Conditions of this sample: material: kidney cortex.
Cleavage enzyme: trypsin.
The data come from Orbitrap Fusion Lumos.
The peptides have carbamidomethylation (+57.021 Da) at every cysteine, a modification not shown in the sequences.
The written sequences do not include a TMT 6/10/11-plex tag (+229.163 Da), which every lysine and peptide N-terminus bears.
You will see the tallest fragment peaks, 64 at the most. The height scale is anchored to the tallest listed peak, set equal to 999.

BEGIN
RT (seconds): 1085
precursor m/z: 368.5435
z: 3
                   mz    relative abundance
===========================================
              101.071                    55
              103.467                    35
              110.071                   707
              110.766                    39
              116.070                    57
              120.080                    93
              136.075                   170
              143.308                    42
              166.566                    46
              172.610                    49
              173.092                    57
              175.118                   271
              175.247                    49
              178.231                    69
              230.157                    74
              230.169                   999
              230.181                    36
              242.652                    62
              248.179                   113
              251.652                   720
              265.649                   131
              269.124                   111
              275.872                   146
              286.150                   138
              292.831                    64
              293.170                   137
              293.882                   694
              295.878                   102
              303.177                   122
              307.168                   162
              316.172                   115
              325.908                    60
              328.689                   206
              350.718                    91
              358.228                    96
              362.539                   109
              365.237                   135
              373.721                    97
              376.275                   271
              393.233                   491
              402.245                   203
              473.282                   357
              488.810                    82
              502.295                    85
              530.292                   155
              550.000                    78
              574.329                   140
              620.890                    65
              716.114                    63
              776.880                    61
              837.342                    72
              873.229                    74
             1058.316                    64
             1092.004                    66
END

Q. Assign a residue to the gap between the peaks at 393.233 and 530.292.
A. Subtraction gives 137.059, which matches the residue mass of histidine (H) (137.059).

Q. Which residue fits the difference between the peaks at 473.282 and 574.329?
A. It works out to 101.047, which fits threonine (T) (residue mass 101.048).

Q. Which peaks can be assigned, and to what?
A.
230.169 whole tag
110.071 imm(H)
393.233 b_1
473.282 y_4
175.118 y_1
402.245 y_3
136.075 imm(Y)
307.168 b_3-H2O 2+
530.292 b_2
574.329 y_5
286.150 y_2-NH3
365.237 a_1
265.649 b_2 2+
303.177 y_2
316.172 b_3 2+
362.539 parent-H2O 3+
502.295 a_2
101.071 imm(Q)

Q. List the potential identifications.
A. YHTAVQR (0.99)

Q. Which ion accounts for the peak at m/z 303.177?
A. The peak at m/z 303.177 belongs to y_2, i.e. the last 2 residues (QR), charge 1+.